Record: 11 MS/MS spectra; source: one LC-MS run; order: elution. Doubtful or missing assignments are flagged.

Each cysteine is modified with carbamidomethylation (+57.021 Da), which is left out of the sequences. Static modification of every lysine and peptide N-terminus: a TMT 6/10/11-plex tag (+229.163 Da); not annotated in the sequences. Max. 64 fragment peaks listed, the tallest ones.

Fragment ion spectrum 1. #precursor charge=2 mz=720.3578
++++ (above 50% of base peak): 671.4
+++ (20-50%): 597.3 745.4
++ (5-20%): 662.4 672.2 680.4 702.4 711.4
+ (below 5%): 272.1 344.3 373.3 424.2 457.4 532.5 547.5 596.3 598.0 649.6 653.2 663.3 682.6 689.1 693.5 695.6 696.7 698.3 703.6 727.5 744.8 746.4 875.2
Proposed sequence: NLGT[Phospho]PTSSTPR
Reliability: near certain, 99%
Competing matches: -
Modifications: phosphorylation on T4
Precursor mass error: -0.7 ppm
Assigned peaks: b1 = 344.3; b4-H3PO4 = 597.3; parent-H3PO4++ = 671.4; b4 = 695.6; b4 isotope = 696.7; parent-H2O++ = 711.4; y7 = 745.4; y7 isotope = 746.4

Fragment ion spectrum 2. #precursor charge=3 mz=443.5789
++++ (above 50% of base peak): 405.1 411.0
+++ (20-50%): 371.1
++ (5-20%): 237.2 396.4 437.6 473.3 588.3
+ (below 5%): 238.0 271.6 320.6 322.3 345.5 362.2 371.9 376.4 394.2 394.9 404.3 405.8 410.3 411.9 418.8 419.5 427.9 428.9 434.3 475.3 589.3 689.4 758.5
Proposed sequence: SSAITS[Phospho]PK
Reliability: near certain, 99%
Competing matches: -
Modifications: phosphorylation on S6
Precursor mass error: -0.4 ppm
Species: Mus musculus
Assigned peaks: y2++ = 237.2; y3-H3PO4++ = 271.6; y3++ = 320.6; y4-H3PO4++ = 322.3; y4++ = 371.1; parent-H3PO4+++ = 411.0; y5-H2O++ = 418.8; parent-H2O+++ = 437.6; y2 = 473.3; b4 = 588.3; b4 isotope = 589.3; b5 = 689.4; b6-H3PO4 = 758.5

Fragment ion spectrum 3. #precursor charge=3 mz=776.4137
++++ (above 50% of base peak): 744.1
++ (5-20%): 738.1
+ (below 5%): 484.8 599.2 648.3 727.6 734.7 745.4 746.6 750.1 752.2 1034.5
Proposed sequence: GTKPGS[Phospho]LDSHAAGQPLPR
Reliability: long shot, 35%
Competing matches: GT[Phospho]KPGSLDSHAAGQPLPR (long shot, 15%); GTKPGSLDS[Phospho]HAAGQPLPR (long shot, 10%)
Assigned peaks (first sequence): b8-H3PO4++ = 599.2; y7 = 738.1; parent-H3PO4+++ = 744.1

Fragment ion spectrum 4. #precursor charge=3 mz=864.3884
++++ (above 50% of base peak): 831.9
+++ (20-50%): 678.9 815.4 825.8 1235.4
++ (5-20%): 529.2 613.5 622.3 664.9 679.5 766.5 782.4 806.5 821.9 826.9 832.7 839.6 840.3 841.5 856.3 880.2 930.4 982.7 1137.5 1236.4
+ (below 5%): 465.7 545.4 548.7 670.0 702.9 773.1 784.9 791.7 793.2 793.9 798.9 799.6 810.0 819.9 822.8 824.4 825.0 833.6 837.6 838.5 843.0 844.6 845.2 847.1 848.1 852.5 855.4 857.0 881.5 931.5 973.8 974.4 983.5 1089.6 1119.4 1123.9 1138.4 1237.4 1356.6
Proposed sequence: SYTPDHPSELPEEPSS[Phospho]PQER
Reliability: likely, 75%
Competing matches: SYTPDHPSELPEEPS[Phospho]SPQER (long shot, 10%)
Species: Mus musculus
Assigned peaks (first sequence): y4 = 529.2; b9++ = 622.3; b10++ = 678.9; y7-H3PO4 or y14-H3PO4++ = 782.4; b5 = 793.2; parent-H3PO4+++ = 831.9; b13++ = 856.3; y7 = 880.2; b6 = 930.4; b6 isotope = 931.5; b16-H3PO4++ = 982.7; y10-H3PO4 = 1137.5; y10 = 1235.4; y10 isotope = 1236.4; b10 = 1356.6

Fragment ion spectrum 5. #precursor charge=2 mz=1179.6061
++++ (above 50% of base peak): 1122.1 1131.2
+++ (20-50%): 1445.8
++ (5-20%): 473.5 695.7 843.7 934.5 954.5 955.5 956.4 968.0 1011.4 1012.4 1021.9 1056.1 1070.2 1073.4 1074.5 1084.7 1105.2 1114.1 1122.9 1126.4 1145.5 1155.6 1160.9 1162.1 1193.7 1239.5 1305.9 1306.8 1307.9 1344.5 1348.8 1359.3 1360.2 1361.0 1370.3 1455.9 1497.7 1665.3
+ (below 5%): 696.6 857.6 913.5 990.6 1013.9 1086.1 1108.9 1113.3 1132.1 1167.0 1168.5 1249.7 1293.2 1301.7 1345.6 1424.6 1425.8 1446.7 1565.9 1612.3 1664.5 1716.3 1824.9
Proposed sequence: PAPTVPAAPSS[Phospho]PDATSEPK
Reliability: toss-up, 50%
Competing matches: PAPTVPAAPS[Phospho]SPDATSEPK (long shot, 30%)
Assigned peaks (first sequence): y2 = 473.5; b5 = 695.7; b5 isotope = 696.6; b8 = 934.5; y8 = 1073.4; y11 = 1424.6; y11 isotope = 1425.8; b13 = 1497.7; y14-H3PO4 = 1565.9

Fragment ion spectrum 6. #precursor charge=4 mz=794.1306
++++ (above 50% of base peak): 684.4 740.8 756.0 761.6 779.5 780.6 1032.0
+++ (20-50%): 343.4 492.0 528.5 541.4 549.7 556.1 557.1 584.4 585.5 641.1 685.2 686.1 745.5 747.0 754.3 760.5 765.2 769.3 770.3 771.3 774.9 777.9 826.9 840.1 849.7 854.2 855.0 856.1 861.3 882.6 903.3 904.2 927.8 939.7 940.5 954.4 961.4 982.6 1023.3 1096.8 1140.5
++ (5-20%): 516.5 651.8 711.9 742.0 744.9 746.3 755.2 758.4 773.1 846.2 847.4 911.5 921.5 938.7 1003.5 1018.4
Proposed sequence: LPSGPTEAEGQADLGPSTSEQNLAS[Phospho]PGPR at M+1
Reliability: likely, 70%
Competing matches: LPSGPTEAEGQADLGPSTS[Phospho]EQNLASPGPR at M+1 (long shot, 10%)
Assigned peaks (first sequence): b1 = 343.4; b4 = 584.4; y14-H3PO4++ = 711.9; b15++ = 826.9; y16++ = 846.2; y17++ = 903.3; b7 = 911.5; y9-H3PO4 = 921.5; b8 or y20-H3PO4++ = 982.6

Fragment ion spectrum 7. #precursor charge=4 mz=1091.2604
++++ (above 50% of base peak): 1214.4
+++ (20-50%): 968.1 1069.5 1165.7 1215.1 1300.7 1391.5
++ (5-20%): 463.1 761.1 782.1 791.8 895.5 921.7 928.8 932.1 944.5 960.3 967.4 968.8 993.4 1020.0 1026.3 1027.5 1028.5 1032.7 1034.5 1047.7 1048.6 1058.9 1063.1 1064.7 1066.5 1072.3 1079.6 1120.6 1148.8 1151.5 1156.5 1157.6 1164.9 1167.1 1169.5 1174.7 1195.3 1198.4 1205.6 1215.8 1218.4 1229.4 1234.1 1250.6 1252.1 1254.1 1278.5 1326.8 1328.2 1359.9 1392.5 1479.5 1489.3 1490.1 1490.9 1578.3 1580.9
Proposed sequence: YVS[Phospho]SDGTEKEEVTMQGM[Oxidation]PQEPVNIEDGDNYSK at M+2
Reliability: long shot, 25%
Competing matches: YVSS[Phospho]DGTEKEEVTMQGM[Oxidation]PQEPVNIEDGDNYSK at M+2 (long shot, 25%); YVSSDGTEKEEVT[Phospho]MQGM[Oxidation]PQEPVNIEDGDNYSK at M+2 (long shot, 10%); YVSSDGT[Phospho]EKEEVTMQGM[Oxidation]PQEPVNIEDGDNYSK at M+2 (long shot, 10%)
Assigned peaks (first sequence): y2 = 463.1; y6-NH3 = 895.5; b12++ = 932.1; y15++ = 967.4; b15-H3PO4++ = 1063.1; y17++ = 1069.5; y8 = 1156.5; y8 isotope = 1157.6; b17-H3PO4++ = 1164.9; b17++ = 1214.4; b19++ = 1326.8; b20++ = 1391.5; b22++ = 1489.3

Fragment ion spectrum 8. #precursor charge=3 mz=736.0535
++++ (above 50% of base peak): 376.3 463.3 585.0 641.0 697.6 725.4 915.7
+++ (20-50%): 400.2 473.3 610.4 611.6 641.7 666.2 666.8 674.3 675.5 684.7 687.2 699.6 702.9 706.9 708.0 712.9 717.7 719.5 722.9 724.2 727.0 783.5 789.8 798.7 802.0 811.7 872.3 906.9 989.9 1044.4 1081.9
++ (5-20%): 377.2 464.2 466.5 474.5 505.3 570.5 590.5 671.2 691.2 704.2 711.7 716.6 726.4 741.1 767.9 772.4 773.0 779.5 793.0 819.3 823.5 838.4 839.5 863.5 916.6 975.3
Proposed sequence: VAPLSSS[Phospho]LDTSLDFSK at M+1
Reliability: long shot, 35%
Competing matches: VAPLSS[Phospho]SLDTSLDFSK at M+1 (long shot, 30%); VAPLS[Phospho]SSLDTSLDFSK at M+1 (long shot, 20%)
Species: Mus musculus
Assigned peaks (first sequence): y1 = 376.3; y1 isotope = 377.2; y2 = 463.3; y2 isotope = 464.2; b9++ = 590.5; y3 or b4 = 610.4; b10++ = 641.0; b11-H2O++ = 675.5; y10++ = 711.7; y4 = 725.4; y4 isotope = 726.4; b12++ = 741.1; y12++ or b13++ = 798.7; y5 = 838.4; b14++ = 872.3; b15++ = 915.7

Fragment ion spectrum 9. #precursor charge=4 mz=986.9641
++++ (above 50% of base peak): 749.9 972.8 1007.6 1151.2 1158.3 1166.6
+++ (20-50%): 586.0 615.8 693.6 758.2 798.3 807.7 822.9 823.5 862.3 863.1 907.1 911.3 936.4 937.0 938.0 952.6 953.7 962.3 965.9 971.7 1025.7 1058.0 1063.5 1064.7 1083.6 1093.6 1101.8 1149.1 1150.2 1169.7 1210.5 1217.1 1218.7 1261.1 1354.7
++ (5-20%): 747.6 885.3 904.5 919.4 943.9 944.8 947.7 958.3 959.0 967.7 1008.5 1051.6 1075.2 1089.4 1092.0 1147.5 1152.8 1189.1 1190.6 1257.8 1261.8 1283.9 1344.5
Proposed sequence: AYITCDS[Phospho]FSSATESTAANIFPVLEDHTSENK at M+1
Reliability: long shot, 20%
Competing matches: AYITCDSFSS[Phospho]ATESTAANIFPVLEDHTSENK at M+1 (long shot, 15%); AYITCDSFS[Phospho]SATESTAANIFPVLEDHTSENK at M+1 (long shot, 15%); AY[Phospho]ITCDSFSSATESTAANIFPVLEDHTSENK at M+1 (long shot, 15%)
Assigned peaks (first sequence): b16-H3PO4++ = 952.6; b6 = 953.7; parent-H3PO4++++ = 962.3; b15++ = 965.9; y16++ = 1007.6; y17++ = 1058.0; y18++ or b19-H3PO4++ = 1101.8; y20++ = 1217.1; b9 = 1354.7

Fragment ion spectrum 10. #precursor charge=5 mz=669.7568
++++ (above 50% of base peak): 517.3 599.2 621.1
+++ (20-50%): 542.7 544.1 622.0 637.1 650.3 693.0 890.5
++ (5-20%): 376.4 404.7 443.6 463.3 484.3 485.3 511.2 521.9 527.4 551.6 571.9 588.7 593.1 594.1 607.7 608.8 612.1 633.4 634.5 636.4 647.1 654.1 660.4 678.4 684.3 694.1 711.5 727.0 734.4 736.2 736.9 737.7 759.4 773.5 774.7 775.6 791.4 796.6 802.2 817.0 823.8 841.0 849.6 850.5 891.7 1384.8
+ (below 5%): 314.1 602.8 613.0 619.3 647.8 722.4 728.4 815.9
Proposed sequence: ETEALLQSIGISPEPPLVPTPMS[Phospho]PSSK at M+1
Reliability: toss-up, 60%
Competing matches: ETEALLQSIGISPEPPLVPT[Phospho]PMSPSSK at M+1 (long shot, 20%); ETEALLQSIGISPEPPLVPTPMSPS[Phospho]SK at M+1 (long shot, 5%)
Species: Mus musculus
Assigned peaks (first sequence): y1 = 376.4; y2 = 463.3; y7++ = 521.9; b8++ = 551.6; y9-H3PO4++ = 571.9; y9++ = 621.1; b10++ = 636.4; parent-H3PO4^5 = 650.3; b4 = 660.4; b11++ = 693.0; b5 = 773.5; y13++ = 823.8; b14++ = 849.6; b11 = 1384.8

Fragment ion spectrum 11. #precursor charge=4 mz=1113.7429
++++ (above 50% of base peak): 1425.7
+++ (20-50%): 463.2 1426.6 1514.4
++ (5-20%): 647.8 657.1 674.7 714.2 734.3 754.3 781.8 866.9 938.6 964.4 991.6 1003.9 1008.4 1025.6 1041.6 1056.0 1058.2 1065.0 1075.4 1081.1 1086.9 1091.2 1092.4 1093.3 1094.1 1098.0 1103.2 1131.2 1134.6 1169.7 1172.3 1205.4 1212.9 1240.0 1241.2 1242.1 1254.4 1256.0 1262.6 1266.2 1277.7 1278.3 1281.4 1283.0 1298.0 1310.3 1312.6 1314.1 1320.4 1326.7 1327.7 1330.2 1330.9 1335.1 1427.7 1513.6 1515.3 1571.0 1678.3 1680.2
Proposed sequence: LPQS[Phospho]GSQSSMIPS[Phospho]PPEDDEEEDNDEPLLSGFGDVSK at M+1
Reliability: long shot, 25%
Competing matches: LPQSGS[Phospho]QSSMIPS[Phospho]PPEDDEEEDNDEPLLSGFGDVSK at M+1 (long shot, 25%); LPQSGSQS[Phospho]SMIPS[Phospho]PPEDDEEEDNDEPLLSGFGDVSK at M+1 (long shot, 25%); LPQSGSQSS[Phospho]MIPS[Phospho]PPEDDEEEDNDEPLLSGFGDVSK at M+1 (long shot, 15%)
Species: Mus musculus
Assigned peaks (first sequence): y2 = 463.2; y11++ = 674.7; y5 = 734.3; y7 = 938.6; y8-NH3 = 1008.4; y8 = 1025.6; b20-H2O++ = 1242.1; b10 = 1312.6; b11 = 1425.7; b11 isotope = 1426.6; y25++ = 1513.6

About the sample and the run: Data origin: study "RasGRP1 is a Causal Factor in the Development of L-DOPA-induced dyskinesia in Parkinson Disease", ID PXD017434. Origin (species): Mus musculus. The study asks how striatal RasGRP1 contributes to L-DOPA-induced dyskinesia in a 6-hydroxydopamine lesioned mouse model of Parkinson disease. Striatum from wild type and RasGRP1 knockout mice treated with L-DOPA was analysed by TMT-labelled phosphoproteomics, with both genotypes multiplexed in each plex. Sample conditions: material: striatum; treatment: L-DOPA; extract: phosphopeptide enrichment (Fe-NTA). The digest was prepared with trypsin. Instrument: Orbitrap Fusion, CID. The fragment scans are low resolution (about ±0.5 m/z).